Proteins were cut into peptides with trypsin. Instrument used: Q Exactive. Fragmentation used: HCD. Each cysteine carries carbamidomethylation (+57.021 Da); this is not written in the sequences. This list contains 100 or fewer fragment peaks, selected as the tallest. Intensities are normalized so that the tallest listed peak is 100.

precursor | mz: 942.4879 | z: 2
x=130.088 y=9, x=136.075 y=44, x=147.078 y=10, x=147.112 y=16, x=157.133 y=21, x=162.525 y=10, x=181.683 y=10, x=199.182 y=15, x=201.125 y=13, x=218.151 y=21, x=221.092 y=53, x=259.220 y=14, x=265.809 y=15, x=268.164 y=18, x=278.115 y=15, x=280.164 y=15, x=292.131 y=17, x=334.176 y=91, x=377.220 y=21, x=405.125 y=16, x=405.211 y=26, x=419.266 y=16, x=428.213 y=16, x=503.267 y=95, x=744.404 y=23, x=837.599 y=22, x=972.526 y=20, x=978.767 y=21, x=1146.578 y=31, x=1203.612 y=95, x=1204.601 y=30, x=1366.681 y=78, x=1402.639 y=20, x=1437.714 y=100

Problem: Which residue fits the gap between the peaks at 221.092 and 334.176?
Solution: Peak-to-peak difference 113.084; matches leucine or isoleucine (L/I), residue mass 113.084.

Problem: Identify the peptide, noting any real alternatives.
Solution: YGLIAYGSSLDQIGPMAK (prob. 0.99)

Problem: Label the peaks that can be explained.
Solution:
1437.714	y14
1203.612	y12
503.267	y5
334.176	b3
1366.681	y13
221.092	b2
136.075	imm Y
1146.578	y11
744.404	y7
218.151	y2
972.526	y9
268.164	internal IGP
292.131	internal AYG
147.112	y1
201.125	y2-NH3
130.088	y1-NH3

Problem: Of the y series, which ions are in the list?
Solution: y1, y2, y5, y7, y9, y11, y12, y13 and y14.

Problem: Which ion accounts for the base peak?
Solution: At m/z 1437.714 the ion is y14, which denotes the last 14 residues (AYGSSLDQIGPMAK), charge 1+.